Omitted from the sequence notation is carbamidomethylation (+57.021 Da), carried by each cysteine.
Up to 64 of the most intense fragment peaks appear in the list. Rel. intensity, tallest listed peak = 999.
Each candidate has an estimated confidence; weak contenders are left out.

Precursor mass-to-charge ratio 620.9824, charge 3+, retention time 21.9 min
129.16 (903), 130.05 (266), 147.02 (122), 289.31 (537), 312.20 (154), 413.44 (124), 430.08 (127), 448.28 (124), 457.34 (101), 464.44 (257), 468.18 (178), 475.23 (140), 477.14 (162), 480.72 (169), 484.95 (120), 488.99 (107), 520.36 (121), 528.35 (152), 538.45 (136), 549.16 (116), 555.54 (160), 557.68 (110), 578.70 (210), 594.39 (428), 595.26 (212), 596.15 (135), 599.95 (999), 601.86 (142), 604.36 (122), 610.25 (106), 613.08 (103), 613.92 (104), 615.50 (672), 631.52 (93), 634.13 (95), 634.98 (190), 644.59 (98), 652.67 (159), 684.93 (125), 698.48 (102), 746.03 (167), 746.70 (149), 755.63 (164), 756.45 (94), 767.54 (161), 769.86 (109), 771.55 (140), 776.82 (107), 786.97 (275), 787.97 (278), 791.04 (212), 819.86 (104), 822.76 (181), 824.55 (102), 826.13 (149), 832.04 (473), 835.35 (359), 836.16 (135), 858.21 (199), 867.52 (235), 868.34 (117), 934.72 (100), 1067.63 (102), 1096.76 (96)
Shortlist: {"KAEHEGFKVM(ox)NVADAAK": "99%"}
Chemical formula: C80H129N23O26S
Calculated monoisotopic mass: 1859.9200 Da
Precursor mass error: +2.9 ppm
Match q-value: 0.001
Organism: Methylorubrum extorquens
Observed mass: 1859.925 Da
Order not shown by the fragments: K1-H4, E5-K8, M10-N11, A13-D14
Labelled peaks: 129.16: y1-H2O, 289.31: y3, 835.35: y8, 786.97: b14++, 464.44: b8++, 858.21: b16++ or y16-H2O++, 468.18: y9++, 312.20: b3-NH3, 475.23: y5, 836.16: y8 13C, 684.93: b12-H2O++, 448.28: b4-H2O, 147.02: y1, 698.48: y13++, 644.59: b11++

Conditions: Species: Methylorubrum extorquens PA1. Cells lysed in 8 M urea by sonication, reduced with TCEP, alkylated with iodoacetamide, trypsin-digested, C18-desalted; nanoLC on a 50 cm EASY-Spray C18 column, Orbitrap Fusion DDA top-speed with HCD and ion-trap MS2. The sample: strain: PA1; material: bacterial cells. Proteolysis: trypsin. Instrument and fragmentation method: Orbitrap Fusion, HCD. The fragment scans are low resolution (about ±0.5 m/z).